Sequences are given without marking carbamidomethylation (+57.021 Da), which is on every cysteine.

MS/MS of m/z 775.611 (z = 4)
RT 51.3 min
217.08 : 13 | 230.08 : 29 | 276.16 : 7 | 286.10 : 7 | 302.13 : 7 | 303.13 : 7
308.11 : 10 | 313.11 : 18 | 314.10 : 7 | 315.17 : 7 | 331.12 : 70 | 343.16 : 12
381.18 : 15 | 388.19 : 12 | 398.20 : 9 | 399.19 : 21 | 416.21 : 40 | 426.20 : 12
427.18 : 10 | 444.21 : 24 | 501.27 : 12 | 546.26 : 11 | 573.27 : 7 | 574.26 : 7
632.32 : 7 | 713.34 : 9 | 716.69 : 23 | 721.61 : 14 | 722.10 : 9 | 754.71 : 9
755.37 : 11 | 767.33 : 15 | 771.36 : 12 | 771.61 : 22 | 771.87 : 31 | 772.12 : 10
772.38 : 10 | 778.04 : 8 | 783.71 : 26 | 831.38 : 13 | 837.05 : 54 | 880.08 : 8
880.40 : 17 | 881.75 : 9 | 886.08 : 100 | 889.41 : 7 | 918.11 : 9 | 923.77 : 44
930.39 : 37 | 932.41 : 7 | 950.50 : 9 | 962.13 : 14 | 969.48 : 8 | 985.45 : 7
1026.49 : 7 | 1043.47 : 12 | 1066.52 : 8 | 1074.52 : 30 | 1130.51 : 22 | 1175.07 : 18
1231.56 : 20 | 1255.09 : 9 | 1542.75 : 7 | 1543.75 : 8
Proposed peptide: TN(deam)NIFCSNPNHRTPTLTSIYCRGCSK (95%)
Monoisotopic mass: 3098.4121 Da
Cleavages seen: 13 of 25
Species: Homo sapiens
Precursor neutral mass: 3098.415 Da
Assigned peaks: 217.08 b2 | 230.08 int N(deam)N | 303.13 a3 | 308.11 int FC | 313.11 b3-18 | 314.10 b3-17 | 331.12 b3 | 343.16 int N(deam)NI | 416.21 a4 | 426.20 b4-18 | 427.18 b4-17 | 444.21 b4 | 573.27 b5-18 | 574.26 b5-17 | 716.69 y18^3+ | 754.71 y19^3+ | 767.33 y6 | 771.36 prec-17^4+ | 771.61 prec-17^4+ iso1 | 771.87 y13^2+ | 783.71 y20^3+ | 837.05 y21^3+ | 886.08 y22^3+ | 923.77 y23^3+ | 930.39 y7 | 985.45 b17^2+ | 1043.47 y8 | 1074.52 y18^2+ | 1130.51 y9 | 1175.07 y20^2+ | 1231.56 y10 | 1255.09 y21^2+ | 1542.75 y13 | 1543.75 y13 iso1

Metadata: organism=Homo sapiens. Recorded for this sample: strain: U2OS; treatment: hydroxyurea; time: 24 h; extract: His10-SUMO-2 conjugate purification (denaturing). The proteins had been digested by trypsin. Frag. method: HCD.